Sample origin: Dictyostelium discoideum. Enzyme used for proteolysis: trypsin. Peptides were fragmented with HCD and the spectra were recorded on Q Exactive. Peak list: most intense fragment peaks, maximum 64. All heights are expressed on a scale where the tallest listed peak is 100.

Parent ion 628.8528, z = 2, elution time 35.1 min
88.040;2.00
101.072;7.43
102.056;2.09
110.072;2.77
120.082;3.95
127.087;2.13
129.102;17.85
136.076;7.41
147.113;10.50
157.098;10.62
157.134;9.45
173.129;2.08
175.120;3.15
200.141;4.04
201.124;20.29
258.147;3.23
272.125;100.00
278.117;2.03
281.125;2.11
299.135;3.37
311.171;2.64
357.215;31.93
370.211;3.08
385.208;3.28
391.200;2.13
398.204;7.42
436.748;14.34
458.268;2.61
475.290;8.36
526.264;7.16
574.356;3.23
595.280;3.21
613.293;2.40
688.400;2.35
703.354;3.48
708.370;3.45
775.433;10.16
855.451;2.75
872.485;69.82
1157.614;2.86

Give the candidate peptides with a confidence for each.
VGDIPSNVQSIK
Probability correct: 0.99
Alternative assignments: none in contention

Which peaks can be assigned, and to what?
88.040,imm(D)
101.072,imm(Q)
129.102,a2
147.113,y1
157.098,b2
173.129,SI-CO internal
201.124,SI internal
272.125,b3
281.125,PSN-H2O internal
299.135,PSN internal
357.215,a4
385.208,b4
398.204,PSNV internal
436.748,y8^2
458.268,y4-NH3
475.290,y4
526.264,PSNVQ internal
574.356,y5
613.293,PSNVQS internal
688.400,y6
775.433,y7
855.451,y8-NH3
872.485,y8
1157.614,y11